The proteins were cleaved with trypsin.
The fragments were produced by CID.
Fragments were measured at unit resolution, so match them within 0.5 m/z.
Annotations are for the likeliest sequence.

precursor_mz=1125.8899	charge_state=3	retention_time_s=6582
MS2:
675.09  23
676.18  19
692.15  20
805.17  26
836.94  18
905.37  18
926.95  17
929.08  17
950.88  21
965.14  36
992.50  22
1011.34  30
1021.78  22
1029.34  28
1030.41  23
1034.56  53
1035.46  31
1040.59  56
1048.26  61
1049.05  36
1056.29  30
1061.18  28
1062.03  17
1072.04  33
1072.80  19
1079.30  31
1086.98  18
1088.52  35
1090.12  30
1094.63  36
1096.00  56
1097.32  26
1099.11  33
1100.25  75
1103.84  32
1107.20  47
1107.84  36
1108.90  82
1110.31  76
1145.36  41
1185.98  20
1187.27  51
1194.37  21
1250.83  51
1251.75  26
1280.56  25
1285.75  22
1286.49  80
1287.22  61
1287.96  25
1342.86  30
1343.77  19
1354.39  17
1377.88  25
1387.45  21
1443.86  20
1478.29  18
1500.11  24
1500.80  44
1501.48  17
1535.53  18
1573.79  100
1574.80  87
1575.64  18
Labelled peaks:
- 965.14: y16++
- 1072.04: y18++
- 1185.98: y20++
- 1250.83: y21++
- 1286.49: y22++
- 1342.86: y23++
- 1500.11: y26++
- 1573.79: y27++
- 692.15: b6
- 1187.27: b21++
- 1021.78: y17++ or b18++
Top candidate: (cam)-TAFDEAIAELDTLSEESYKDSTLIM(ox)QLLR (confidence 30%)
Neutral mass: 3374.648 Da